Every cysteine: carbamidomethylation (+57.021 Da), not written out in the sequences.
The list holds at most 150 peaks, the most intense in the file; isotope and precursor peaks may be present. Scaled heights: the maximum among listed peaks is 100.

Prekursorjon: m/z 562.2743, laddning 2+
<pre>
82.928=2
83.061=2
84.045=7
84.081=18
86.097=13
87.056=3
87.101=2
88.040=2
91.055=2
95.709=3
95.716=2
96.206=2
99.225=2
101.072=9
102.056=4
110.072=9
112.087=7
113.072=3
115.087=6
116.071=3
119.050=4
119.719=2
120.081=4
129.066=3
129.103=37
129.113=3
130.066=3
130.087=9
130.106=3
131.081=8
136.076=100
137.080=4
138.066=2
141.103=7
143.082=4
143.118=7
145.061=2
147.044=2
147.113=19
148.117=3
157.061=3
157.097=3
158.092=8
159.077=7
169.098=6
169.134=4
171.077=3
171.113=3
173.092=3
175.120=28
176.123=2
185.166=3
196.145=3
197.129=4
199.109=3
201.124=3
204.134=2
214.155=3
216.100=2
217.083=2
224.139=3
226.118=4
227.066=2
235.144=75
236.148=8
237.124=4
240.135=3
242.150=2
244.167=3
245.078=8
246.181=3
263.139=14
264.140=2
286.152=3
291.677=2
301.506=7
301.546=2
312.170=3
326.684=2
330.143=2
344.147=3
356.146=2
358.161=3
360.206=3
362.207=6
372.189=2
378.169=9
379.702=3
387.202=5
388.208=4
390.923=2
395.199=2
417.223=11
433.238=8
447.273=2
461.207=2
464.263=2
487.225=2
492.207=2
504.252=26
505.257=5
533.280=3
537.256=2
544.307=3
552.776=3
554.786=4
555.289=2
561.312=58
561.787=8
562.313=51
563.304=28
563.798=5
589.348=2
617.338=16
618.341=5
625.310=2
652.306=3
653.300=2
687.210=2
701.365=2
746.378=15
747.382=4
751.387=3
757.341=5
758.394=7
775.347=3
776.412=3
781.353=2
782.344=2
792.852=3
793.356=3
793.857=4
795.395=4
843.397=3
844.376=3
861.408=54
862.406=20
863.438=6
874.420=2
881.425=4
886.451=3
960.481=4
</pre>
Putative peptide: YVDELSGGQR [99%]
Monoisotopic mass: 1122.5306 Da
Share of listed intensity explained: 48%
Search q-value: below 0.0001
Species: Streptomyces peucetius
Order taken from the database: G8-Q9
Fragment annotation:
84.045,imm E-H2O
86.097,imm L/I
87.101,imm L/I 13C
88.040,imm D
101.072,imm Q
102.056,imm E
112.087,imm R-NH3
129.113,imm R
136.076,imm Y
137.080,imm Y 13C
145.061,internal SG
158.092,y1-NH3
175.120,y1
176.123,y1 13C
201.124,internal LS
217.083,internal DE-CO
227.066,internal DE-H2O
235.144,a2
236.148,a2 13C
245.078,internal DE
263.139,b2
264.140,b2 13C
286.152,y2-NH3
330.143,internal SGGQ
344.147,internal VDE
358.161,internal DEL
360.206,y3
378.169,b3
417.223,y4
487.225,y5-NH3
504.252,y5
505.257,y5 13C
617.338,y6
618.341,y6 13C
746.378,y7
747.382,y7 13C
843.397,y8-H2O
844.376,y8-NH3
861.408,y8
862.406,y8 13C
960.481,y9

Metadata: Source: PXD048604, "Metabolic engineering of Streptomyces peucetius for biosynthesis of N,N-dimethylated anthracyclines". Sample: Streptomyces peucetius subsp. caesius. Digestion: trypsin. Recorded with HCD fragmentation (instrument: Q Exactive HF).